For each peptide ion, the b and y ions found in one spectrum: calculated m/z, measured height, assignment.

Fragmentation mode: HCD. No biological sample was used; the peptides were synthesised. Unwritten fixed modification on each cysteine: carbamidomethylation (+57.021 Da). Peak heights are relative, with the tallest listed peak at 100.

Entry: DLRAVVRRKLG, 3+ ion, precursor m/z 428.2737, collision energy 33
449.801; 100 y8^2

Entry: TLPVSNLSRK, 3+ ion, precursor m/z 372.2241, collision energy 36
147.113; 16 y1
215.139; 15 b2
303.214; 3 y2
309.190; 2 y5^2
352.706; 8 y6^2
390.246; 19 y3
402.240; 3 y7^2
450.767; 5 y8^2
503.330; 16 y4
617.373; 16 y5
704.405; 100 y6
803.473; 41 y7

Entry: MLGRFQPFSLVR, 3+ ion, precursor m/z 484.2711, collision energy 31
175.119; 9 y1
245.132; 6 b2
274.187; 2 y2
359.716; 6 y6^2
367.194; 3 b6^2
387.271; 4 y3
415.721; 2 b7^2
458.254; 2 b4
474.303; 28 y4
489.255; 5 b8^2
575.330; 2 y9^2
603.841; 100 y10^2
605.323; 2 b5
621.372; 12 y5
660.383; 84 y11^2
718.425; 24 y6
733.381; 16 b6
846.483; 2 y7
993.552; 3 y8

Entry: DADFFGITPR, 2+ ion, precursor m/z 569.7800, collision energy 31
175.119; 6 y1
187.071; 31 b2
272.172; 14 y2
302.098; 78 b3
345.700; 4 y6^2
373.219; 30 y3
419.235; 1 y7^2
449.167; 14 b4
486.303; 12 y4
543.325; 100 y5
596.235; 4 b5
653.257; 3 b6
690.393; 90 y6
837.462; 25 y7
952.489; 24 y8

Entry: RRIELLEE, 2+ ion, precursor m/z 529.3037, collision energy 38
148.060; 25 y1
277.103; 7 y2
278.172; 100 b4^2
313.210; 5 b2
334.714; 31 b5^2
390.187; 4 y3
391.256; 34 b6^2
426.294; 3 b3
455.777; 48 b7^2
555.336; 9 b4
668.420; 12 b5
781.504; 4 b6

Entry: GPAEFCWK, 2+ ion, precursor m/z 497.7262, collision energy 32
147.113; 8 y1
155.081; 61 b2
226.119; 24 b3
333.192; 30 y2
355.161; 6 b4
469.215; 39 y7^2
493.223; 25 y3
640.291; 50 y4
769.334; 47 y5
840.371; 100 y6

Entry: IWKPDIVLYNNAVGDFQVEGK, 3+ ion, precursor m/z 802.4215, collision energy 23
147.113; 2 y1
204.134; 9 y2
300.171; 12 b2
333.177; 10 y3
354.190; 2 y6^2
426.753; 3 b7^2
428.266; 4 b3
432.245; 8 y4
483.295; 2 b8^2
489.748; 5 y9^2
560.304; 3 y5
564.826; 4 b9^2
621.848; 3 b10^2
678.869; 11 b11^2
707.372; 10 y6
714.388; 21 b12^2
720.841; 2 y13^2
753.429; 6 b6
763.922; 4 b13^2
777.383; 2 y14^2
792.433; 1 b14^2
822.399; 8 y7
849.946; 1 b15^2
852.498; 16 b7
879.421; 100 y8
965.582; 15 b8
978.489; 55 y9
987.510; 1 b17^2
989.499; 3 y18^2
1049.526; 15 y10
1053.547; 4 y19^2
1128.645; 10 b9
1163.569; 8 y11
1242.688; 5 b10
1277.612; 7 y12
1427.768; 3 b12
1440.675; 2 y13